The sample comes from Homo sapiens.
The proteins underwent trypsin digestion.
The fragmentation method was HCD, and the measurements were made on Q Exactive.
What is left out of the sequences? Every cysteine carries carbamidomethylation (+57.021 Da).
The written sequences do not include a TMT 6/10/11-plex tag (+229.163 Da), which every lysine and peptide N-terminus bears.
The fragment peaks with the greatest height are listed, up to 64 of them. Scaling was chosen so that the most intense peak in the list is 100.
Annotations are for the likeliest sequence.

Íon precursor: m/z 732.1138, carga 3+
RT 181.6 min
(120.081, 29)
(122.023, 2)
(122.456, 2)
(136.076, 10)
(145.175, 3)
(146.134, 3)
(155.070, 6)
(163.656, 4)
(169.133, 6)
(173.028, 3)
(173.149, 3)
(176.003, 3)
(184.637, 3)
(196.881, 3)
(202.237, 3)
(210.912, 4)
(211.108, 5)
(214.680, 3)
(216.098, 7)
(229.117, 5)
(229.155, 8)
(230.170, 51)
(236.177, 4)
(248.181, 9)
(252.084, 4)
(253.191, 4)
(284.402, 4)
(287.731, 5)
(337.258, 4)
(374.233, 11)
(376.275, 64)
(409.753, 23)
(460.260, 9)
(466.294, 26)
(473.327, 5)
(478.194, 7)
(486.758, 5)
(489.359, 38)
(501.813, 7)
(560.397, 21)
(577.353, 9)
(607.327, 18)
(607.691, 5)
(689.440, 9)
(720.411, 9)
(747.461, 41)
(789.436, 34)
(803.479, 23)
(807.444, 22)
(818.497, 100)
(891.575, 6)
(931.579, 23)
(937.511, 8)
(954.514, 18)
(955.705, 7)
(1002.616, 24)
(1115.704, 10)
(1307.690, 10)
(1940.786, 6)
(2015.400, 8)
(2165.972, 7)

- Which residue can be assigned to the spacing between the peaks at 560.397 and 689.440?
  Observed difference: 129.043. Matching residue: glutamate (E). Residue mass: 129.043.

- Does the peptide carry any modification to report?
  No, none to report.

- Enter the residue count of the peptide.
  16 residues in total.

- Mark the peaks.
  - immonium F, 120.081
- immonium Y, 136.076
- intact tag, 230.170
- y1, 376.275
- internal-YNEA, 478.194
- y2, 489.359
- y3, 560.397
- b3, 577.353
- y4, 689.440
- b5, 747.461
- y5, 803.479
- b6, 818.497
- b7, 931.579
- b8, 1002.616
- b9, 1115.704

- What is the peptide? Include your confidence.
  VTFLGALALIYNEALK 99%

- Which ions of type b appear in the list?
  b3, b5, b6, b7, b8 and b9.

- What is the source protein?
  Protein S100-A6 (S100A6, P06703), residues 74 to 89.

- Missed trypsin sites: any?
  None present.

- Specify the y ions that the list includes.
  y1, y2, y3, y4 and y5.